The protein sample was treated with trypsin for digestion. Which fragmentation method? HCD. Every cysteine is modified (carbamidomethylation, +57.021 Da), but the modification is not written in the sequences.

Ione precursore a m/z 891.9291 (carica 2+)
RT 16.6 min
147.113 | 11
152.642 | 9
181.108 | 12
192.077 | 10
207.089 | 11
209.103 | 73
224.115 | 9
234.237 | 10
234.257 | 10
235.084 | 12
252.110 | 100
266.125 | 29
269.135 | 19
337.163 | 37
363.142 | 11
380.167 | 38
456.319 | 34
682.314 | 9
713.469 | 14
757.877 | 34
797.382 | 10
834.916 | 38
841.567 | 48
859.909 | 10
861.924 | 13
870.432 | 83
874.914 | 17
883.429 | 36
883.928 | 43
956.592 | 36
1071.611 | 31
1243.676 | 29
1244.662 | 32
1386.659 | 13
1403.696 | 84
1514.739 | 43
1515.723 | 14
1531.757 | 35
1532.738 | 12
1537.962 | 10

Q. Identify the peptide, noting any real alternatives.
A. (+43.01)-AHQCGDDDKTRPLVK
Estimated confidence: 99%

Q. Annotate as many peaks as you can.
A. 147.113 y1, 456.319 y4, 713.469 y6, 841.567 y7, 956.592 y8, 1071.611 y9, 1243.676 y11, 1403.696 y12, 1531.757 y13, 834.916 y14++, 252.110 b2, 380.167 b3, 1386.659 y12-NH3, 1514.739 y13-NH3, 757.877 y13-NH3++, 363.142 b3-NH3, 224.115 a2, 883.429 precursor-NH3++, 266.125 internal HQ, 883.928 precursor-NH3++ M+1

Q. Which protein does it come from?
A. Telomerase RNA component interacting RNase (TRIR, Q9BQ61), residues 162 to 176.

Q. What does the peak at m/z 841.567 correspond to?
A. mz=841.567; ion=y7; description=the last 7 residues (KTRPLVK), charge 1+

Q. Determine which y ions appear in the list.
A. y1, y4, y6, y7, y8, y9, y11, y12, y13 and y14.